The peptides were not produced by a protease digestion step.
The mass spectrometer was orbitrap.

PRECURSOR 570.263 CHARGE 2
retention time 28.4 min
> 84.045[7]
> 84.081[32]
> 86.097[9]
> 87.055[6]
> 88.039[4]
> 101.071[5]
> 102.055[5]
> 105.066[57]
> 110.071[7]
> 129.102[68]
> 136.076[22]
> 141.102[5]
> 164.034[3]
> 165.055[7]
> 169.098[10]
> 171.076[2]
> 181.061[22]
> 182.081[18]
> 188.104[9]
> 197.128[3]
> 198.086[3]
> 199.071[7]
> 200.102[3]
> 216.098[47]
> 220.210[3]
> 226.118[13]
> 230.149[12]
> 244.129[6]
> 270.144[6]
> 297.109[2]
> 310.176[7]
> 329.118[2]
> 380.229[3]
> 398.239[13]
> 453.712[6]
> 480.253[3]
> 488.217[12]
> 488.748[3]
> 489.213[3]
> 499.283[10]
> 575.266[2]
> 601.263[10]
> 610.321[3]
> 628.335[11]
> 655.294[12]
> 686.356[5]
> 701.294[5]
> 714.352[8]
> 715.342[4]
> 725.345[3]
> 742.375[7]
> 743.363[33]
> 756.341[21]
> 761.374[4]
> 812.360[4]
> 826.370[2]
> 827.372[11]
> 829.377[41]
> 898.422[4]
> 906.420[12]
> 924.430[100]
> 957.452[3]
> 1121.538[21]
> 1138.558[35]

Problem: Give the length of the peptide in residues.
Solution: The peptide has 10 residues.

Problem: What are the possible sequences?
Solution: SQPATKTEDY (confidence 0.98)

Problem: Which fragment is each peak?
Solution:
84.045	Imm-E-H2O
84.081	Imm-K-NH3
88.039	Imm-D
101.071	Imm-Q
102.055	Imm-E
136.076	Imm-Y
182.081	y1+
188.104	a2+
198.086	b2-H2O+
199.071	b2-NH3+
216.098	b2+
270.144	PAT internal
297.109	y2+
398.239	PATK internal
453.712	y8-H2O++
655.294	y5+
756.341	y6+
827.372	y7+
906.420	y8-H2O+
924.430	y8+

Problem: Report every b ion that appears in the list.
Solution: b2.

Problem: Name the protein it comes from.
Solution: Mediator of RNA polymerase II transcription subunit 12 (MED12, Q93074), residues 1793 to 1802.

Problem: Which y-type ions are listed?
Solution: y1, y2, y5, y6, y7 and y8.

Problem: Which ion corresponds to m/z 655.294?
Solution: m/z 655.294: y5+, the last 5 residues (KTEDY), charge 1+.